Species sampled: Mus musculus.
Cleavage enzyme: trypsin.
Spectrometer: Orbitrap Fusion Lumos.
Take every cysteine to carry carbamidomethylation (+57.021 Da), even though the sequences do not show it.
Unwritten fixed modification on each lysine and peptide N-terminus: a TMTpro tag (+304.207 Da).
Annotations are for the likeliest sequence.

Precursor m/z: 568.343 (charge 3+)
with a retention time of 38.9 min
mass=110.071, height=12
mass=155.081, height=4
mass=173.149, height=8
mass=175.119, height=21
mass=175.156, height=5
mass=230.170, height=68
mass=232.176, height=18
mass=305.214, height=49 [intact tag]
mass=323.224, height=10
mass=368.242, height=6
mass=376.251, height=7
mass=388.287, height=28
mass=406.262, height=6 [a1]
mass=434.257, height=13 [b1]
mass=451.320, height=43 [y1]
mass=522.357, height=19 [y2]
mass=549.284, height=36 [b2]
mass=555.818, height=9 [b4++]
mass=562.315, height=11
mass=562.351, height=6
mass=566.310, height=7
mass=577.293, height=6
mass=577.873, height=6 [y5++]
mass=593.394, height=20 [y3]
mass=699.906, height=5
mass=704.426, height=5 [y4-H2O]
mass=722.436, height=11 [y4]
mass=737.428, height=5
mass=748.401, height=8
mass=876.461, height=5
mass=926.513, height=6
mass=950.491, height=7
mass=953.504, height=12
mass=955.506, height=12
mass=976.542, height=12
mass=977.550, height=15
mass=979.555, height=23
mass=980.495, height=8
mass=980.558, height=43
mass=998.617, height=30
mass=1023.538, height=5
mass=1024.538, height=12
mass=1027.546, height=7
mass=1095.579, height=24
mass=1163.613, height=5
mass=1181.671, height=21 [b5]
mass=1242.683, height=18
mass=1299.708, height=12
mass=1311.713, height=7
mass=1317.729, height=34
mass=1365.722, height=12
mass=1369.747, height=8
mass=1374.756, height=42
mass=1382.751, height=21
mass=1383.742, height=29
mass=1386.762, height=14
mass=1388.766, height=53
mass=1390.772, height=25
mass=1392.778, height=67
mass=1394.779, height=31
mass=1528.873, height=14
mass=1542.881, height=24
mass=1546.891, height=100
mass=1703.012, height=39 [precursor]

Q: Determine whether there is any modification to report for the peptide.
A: No, none.

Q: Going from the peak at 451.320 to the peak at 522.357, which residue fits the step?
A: The observed gap, 71.037, agrees with the residue mass of alanine (A), 71.037.

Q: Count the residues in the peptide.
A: 7 residues.

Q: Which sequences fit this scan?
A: EDKEAAK
Confidence in the match: 99%

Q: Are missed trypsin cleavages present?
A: Missed cleavages: 1; C-terminal to K3.

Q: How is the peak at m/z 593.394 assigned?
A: The ion y3 gives the peak at m/z 593.394; it corresponds to the last 3 residues (AAK), charge 1+.